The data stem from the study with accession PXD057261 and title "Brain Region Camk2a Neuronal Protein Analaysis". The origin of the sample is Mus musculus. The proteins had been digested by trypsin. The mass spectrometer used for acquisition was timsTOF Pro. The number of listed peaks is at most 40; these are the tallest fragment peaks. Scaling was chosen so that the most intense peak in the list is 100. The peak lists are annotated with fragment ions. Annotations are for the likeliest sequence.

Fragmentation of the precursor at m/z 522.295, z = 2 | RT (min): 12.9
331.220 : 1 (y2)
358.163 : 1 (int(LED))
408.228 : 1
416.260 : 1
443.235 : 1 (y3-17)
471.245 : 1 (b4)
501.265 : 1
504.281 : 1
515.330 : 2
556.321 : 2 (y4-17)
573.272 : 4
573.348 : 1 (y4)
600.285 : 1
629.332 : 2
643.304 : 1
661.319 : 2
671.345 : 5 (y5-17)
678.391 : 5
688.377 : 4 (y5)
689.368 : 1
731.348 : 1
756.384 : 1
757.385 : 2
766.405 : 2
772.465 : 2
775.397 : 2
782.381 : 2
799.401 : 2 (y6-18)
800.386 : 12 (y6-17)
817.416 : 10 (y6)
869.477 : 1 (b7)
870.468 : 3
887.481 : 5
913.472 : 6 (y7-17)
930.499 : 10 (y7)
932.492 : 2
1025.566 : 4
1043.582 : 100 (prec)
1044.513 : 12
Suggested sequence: LLEDLERR
Conf.: very strong, 99%
PTMs: none
Molecular formula: C44H78N14O15
Calculated mass: 1042.5771 Da
Share of listed intensity explained: 72%
Cleavages seen: 6 of 7
Source protein: Exonuclease 3'-5' domain-containing protein 2 (Exd2, Q8VEG4)
Position in protein: 522-529
Protein's organism: Mus musculus
Measured neutral mass: 1042.575 Da
Order not shown by the fragments: L5-E6